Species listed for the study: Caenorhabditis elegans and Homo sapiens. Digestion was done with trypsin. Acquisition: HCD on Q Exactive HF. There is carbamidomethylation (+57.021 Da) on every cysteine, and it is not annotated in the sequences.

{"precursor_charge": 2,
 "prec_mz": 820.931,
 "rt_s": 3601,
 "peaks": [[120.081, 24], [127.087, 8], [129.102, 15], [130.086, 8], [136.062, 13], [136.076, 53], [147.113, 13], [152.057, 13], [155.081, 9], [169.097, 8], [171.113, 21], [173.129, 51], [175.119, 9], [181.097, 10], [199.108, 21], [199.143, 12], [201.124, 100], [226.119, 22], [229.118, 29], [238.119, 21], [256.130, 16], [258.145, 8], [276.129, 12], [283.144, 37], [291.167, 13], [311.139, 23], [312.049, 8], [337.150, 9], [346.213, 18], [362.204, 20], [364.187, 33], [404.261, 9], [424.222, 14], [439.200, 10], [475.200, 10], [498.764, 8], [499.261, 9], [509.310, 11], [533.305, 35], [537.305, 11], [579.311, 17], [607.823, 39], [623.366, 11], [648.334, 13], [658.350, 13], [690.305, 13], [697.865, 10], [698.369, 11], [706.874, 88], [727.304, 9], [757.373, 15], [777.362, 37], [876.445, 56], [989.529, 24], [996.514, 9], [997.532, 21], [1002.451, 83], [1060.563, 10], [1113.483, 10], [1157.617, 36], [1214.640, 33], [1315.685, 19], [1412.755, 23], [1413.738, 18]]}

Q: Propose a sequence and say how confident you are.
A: VEPTGPAIVEDERTK
Match confidence: 99%

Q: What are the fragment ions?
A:
- 201.12: a2
- 706.87: y13^2
- 876.45: y7
- 607.82: y11^2
- 1157.62: y10
- 533.31: y4
- 1214.64: y11
- 229.12: b2
- 989.53: y8
- 1412.76: y13
- 226.12: internal GPA
- 171.11: internal PT-CO
- 199.11: internal PT
- 238.12: internal PTG-H2O
- 1315.69: y12
- 579.31: y10^2
- 256.13: internal PTG
- 129.10: y1-H2O
- 424.22: internal PTGPA
- 648.33: y5
- 147.11: y1
- 658.35: y12^2
- 698.37: y13-H2O^2 13C
- 537.31: internal PTGPAI
- 181.10: internal PT-H2O
- 697.87: y13-H2O^2
- 1060.56: y9
- 155.08: internal GP
- 404.26: y3
- 127.09: internal GP-CO
- 130.09: y1-NH3
- 169.10: internal PA

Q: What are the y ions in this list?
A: y1, y3, y4, y5, y7, y8, y9, y10, y11, y12 and y13.

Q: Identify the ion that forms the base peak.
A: Ion a2 is the peak at m/z 201.124: the first 2 residues (VE), charge 1+, minus CO.

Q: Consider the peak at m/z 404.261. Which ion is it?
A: The signal at m/z 404.261 corresponds to y3, namely the last 3 residues (RTK), charge 1+.

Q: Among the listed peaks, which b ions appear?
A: b2.